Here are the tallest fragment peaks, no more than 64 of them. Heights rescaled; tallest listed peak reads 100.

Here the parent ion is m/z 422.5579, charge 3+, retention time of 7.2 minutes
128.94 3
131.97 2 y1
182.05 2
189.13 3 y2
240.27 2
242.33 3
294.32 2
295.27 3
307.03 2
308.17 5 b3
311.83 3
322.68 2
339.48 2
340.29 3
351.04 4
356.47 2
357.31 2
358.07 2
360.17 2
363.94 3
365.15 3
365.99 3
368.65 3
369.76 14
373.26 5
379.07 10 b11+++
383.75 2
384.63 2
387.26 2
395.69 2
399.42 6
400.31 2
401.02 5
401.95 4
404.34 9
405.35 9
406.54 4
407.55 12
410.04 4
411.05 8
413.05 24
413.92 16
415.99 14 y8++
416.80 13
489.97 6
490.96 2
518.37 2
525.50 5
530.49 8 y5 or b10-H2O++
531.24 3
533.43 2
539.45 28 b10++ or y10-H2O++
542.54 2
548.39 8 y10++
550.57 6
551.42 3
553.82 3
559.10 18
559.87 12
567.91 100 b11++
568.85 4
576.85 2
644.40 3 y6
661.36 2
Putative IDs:
#1 AVHQEGNKNVGL | secure
Mods: none | Matched intensity: 41% | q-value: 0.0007

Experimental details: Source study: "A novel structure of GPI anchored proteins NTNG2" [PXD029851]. Sample organism: Homo sapiens. The study examines which ethanolamine-phosphate on the GPI glycan (on the second or third mannose) bridges the GPI-anchored protein NTNG2. HA-tagged NTNG2 expressed in Expi293F cells was released by PI-PLC, purified, and its C-terminal GPI-linked peptide was characterised by LC-MS/MS. A single run is deposited. Sample details: strain: Expi293F; material: purified protein from PI-PLC-released cell supernatant; genotype: transient expression of HA-NTNG2; extract: HA affinity purification, in-gel chymotrypsin digest. Digestion enzyme: chymotrypsin. The data come from LTQ Orbitrap Velos. Low-resolution MS/MS; allow 0.5 m/z on fragment masses.